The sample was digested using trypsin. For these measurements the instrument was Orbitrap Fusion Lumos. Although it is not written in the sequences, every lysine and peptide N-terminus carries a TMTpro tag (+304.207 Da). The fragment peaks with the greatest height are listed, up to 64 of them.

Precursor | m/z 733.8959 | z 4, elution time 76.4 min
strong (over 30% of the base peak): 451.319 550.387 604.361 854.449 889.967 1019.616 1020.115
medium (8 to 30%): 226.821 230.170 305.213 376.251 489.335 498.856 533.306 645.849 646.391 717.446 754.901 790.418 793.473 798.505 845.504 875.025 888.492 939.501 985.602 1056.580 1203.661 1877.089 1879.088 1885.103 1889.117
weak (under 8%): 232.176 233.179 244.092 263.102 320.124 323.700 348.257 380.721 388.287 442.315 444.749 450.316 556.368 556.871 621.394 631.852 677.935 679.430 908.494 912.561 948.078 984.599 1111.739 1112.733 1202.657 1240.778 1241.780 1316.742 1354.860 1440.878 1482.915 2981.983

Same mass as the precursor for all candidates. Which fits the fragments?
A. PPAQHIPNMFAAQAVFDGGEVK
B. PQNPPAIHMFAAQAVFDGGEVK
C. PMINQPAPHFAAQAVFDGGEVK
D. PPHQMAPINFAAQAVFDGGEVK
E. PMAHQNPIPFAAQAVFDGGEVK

C - PMINQPAPHFAAQAVFDGGEVK.

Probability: 99%
Explained peaks:
mz,ion
244.092,internal-GGE
263.102,internal-FD
305.213,tag ion
320.124,internal-FDG
451.319,y1
533.306,b2
550.387,y2
645.849,b9(2+)
646.391,b3
679.430,y3
754.901,b11(2+)
790.418,b12(2+)
793.473,y5
854.449,b13(2+)
888.492,b5
889.967,b14(2+)
908.494,y6
939.501,b15(2+)
1056.580,b7
Likely also present: AIDIQLEDLKK, charge 3, m/z 733.46; its peaks: b2 489.335, b3 604.361, b4 717.446, b5 845.504, b8 1202.657, y5 1240.778